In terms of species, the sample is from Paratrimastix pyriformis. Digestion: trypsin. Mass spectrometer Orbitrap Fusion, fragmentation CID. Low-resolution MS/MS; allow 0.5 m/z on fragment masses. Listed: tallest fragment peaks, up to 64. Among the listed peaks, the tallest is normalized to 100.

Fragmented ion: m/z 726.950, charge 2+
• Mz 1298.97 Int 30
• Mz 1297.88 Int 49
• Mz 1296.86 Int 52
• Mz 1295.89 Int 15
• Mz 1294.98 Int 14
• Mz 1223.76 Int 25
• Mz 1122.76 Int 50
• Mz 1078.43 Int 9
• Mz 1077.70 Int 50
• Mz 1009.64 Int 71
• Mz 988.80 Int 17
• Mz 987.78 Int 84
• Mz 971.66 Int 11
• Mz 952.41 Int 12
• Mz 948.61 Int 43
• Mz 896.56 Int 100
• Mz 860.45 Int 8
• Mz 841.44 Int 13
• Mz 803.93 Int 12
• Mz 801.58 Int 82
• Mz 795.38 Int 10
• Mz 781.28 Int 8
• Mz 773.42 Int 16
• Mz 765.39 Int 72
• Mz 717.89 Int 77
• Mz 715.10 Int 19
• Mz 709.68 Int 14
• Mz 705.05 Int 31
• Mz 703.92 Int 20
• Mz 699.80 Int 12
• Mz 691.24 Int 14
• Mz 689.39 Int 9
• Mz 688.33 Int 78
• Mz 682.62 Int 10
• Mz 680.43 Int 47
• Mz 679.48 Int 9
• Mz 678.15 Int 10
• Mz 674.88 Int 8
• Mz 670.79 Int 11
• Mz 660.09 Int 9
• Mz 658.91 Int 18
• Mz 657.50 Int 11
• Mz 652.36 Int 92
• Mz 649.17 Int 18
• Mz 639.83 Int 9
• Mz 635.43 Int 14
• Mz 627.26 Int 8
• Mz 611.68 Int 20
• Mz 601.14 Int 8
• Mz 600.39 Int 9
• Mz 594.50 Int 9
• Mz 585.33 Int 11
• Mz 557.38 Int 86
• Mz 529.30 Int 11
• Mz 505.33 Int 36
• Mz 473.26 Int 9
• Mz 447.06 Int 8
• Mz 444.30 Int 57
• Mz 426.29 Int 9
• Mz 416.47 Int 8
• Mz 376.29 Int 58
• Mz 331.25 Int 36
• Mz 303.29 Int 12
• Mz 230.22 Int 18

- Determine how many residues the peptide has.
  8 residues in total.

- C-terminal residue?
  K, that is, lysine.

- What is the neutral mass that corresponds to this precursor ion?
  That works out to 1451.885 Da: (m/z − 1.00728) × 2.

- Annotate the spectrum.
  y1 = 376.29; y2 = 505.33; y3 = 652.36; y4 = 765.39; y5 = 896.56; y6 = 1009.64; y7 = 1122.76; b1 = 331.25; b2 = 444.30; b3 = 557.38; b4 = 688.33; b5 = 801.58; b6 = 948.61; b7 = 1077.70; y3-NH3 = 635.43; b2-H2O = 426.29; a1 = 303.29; a2 = 416.47; a3 = 529.30; p-H2O 2+ = 717.89; b4 isotope = 689.39

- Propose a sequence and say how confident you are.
  (+229.16)-TLLMLFEK(+229.16)
Est. probability: 0.99

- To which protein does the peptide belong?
  ornithine carbamoyltransferase (PAPYR_1385, A0ABQ8UXT3), residues 41 to 48.

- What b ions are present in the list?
  b1, b2, b3, b4, b5, b6 and b7.

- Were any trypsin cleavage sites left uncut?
  It has none.